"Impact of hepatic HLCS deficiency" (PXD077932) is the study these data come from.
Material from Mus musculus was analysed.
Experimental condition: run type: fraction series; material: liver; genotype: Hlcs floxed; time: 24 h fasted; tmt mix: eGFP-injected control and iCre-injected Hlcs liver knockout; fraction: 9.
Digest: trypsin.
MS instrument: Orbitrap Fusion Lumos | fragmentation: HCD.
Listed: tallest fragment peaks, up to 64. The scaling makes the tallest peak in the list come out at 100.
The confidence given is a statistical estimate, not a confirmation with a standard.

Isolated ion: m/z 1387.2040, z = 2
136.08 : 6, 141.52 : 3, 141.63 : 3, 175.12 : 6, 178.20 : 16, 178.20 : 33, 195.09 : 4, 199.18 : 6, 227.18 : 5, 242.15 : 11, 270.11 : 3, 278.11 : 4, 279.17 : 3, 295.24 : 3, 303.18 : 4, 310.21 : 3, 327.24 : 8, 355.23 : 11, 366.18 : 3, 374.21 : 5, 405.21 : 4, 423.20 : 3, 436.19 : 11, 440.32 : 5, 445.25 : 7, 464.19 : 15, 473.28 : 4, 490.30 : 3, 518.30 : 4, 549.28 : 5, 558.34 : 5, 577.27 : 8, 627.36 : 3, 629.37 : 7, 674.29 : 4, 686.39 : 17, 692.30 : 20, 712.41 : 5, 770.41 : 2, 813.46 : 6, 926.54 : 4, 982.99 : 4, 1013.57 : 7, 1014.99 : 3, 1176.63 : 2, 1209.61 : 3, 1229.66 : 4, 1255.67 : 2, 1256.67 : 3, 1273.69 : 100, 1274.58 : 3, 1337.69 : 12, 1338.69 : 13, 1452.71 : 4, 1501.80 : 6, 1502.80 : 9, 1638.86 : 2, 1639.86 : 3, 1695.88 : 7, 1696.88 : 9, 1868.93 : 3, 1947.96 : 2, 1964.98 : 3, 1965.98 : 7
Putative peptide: ILAGLYNPGDGHIDPYSLTM[+15.9949]ALAAGAR
Est. probability: 0.55
Next best: ILAGLYNP[+15.9949]GDGHIDPYSLTMALAAGAR - 0.30
Localization is not certain.
Species: Mus musculus; Neutral mass: 2772.393 Da
Marked peaks under the best match: 136.08 = Y immonium; 175.12 = y1; 199.18 = a2; 227.18 = b2; 303.18 = y3; 327.24 = a4; 355.23 = b4; 374.21 = y4; 445.25 = y5; 558.34 = y6; 629.37 = y7; 712.41 = y8-CH4SO; 813.46 = y9-CH4SO; 926.54 = y10-CH4SO; 982.99 = y20-CH4SO^2; 1013.57 = y11-CH4SO; 1014.99 = y20^2; 1176.63 = y12-CH4SO; 1273.69 = y13-CH4SO; 1337.69 = y13; 1338.69 = y13 isotope; 1452.71 = y14; 1501.80 = y15-CH4SO; 1502.80 = y15-CH4SO isotope; 1638.86 = y16-CH4SO; 1639.86 = y16-CH4SO isotope; 1695.88 = y17-CH4SO; 1696.88 = y17-CH4SO isotope; 1964.98 = y20-CH4SO